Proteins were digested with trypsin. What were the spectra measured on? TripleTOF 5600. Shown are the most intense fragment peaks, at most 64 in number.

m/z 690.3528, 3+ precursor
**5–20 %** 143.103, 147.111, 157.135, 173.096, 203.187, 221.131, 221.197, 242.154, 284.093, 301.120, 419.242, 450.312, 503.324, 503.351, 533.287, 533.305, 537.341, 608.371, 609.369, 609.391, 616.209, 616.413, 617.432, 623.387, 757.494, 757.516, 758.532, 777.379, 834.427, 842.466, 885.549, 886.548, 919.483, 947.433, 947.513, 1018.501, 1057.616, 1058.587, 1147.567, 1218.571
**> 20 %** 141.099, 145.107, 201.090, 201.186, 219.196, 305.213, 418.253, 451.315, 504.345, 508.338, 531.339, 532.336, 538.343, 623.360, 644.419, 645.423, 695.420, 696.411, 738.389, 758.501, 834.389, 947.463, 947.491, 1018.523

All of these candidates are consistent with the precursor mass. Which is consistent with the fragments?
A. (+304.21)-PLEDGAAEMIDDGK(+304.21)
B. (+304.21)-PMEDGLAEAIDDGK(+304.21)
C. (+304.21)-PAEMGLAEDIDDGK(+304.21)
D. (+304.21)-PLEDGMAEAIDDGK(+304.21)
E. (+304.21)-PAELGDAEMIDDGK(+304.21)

Best fit: B
Tally of matched b and y ions: 4 for A, 10 for B, 4 for C, 7 for D and 4 for E.

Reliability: firm, 99%
Peak assignments: 305.21 (cleaved tag); 451.32 (y1); 508.34 (y2); 533.31 (b2); 623.36 (y3); 738.39 (y4); 777.38 (b4); 834.39 (b5); 919.48 (a6); 947.49 (b6); 1018.52 (b7); 1147.57 (b8)